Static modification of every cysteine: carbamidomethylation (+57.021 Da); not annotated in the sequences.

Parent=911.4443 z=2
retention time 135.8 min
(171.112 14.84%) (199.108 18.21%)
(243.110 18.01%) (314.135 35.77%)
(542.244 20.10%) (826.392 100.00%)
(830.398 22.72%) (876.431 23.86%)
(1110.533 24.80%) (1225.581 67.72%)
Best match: GLPTDIDFSSAQENLSK [fairly high, 90%]
Modifications: none; Calculated monoisotopic mass: 1820.8792 Da; Share of listed intensity explained: 88%; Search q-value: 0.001; Protein match: Uncharacterized protein (THAPSDRAFT_2705, B8BV44); Position in protein: 156-172; Neutral mass: 1820.874 Da; Residues whose order the peaks leave open: G1-L2, P3-I6, F8-S9, S10-K17
Matched peaks: y8 876.431 | y10 1110.533 | y11 1225.581 | y15²⁺ 826.392 | b2 171.112 | int PT 199.108 | int PTD 314.135 | int PTDID 542.244

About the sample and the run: Conditions of this sample: organism: Thalassiosira pseudonana; strain: CCMP1335; material: whole cells; treatment: zinc added (no cobalt); time: log phase; medium: EDTA-buffered trace metal seawater medium. Enzyme: trypsin. The experiment used Q Exactive as its mass spectrometer.